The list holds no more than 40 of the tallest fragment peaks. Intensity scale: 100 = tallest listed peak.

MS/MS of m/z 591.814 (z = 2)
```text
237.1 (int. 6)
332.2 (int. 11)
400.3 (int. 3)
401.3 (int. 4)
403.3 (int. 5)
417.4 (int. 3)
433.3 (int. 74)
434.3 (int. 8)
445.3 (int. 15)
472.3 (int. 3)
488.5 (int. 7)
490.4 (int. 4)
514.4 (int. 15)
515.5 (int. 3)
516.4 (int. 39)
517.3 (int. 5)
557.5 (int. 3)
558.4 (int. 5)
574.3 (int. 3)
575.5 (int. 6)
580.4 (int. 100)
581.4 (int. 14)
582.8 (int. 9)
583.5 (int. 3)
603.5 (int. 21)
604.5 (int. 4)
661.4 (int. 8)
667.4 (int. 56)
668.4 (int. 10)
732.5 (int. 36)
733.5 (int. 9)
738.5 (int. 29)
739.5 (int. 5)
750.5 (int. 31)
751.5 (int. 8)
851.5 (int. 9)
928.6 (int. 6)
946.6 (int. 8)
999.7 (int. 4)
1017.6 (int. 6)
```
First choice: AFLLASFPVAM[+15.9949]
Match confidence: secure
Intensity explained: 88%
Cleavages seen: 7 of 10
Cleavage: one end was not made by the enzyme
Order taken from the database: A1-L3, P8-V9
Fragment assignments: 237.1 = y2, 332.2 = b3, 417.4 = a4, 433.3 = y4, 434.3 = y4 isotope, 445.3 = b4, 516.4 = b5, 517.3 = b5 isotope, 575.5 = a6, 580.4 = y5, 581.4 = y5 isotope, 582.8 = precursor-H2O++, 603.5 = b6, 604.5 = b6 isotope, 667.4 = y6, 668.4 = y6 isotope, 732.5 = b7-H2O, 733.5 = b7-H2O isotope, 738.5 = y7, 739.5 = y7 isotope, 750.5 = b7, 751.5 = b7 isotope, 851.5 = y8, 928.6 = b9-H2O, 999.7 = b10-H2O, 1017.6 = b10

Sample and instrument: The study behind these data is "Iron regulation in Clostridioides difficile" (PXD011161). Species sampled: Clostridioides difficile 050-P50-2011. The sample: material: cells (cytoplasmic proteome); genotype: wild type; treatment: high iron; dose: 15 µM iron; time: exponential growth phase; medium: Clostridium difficile minimal medium (CDMM). The protein sample was treated with trypsin for digestion. Acquisition details: instrument LTQ Orbitrap Elite, fragmentation CID. The fragment scans are low resolution (about ±0.5 m/z).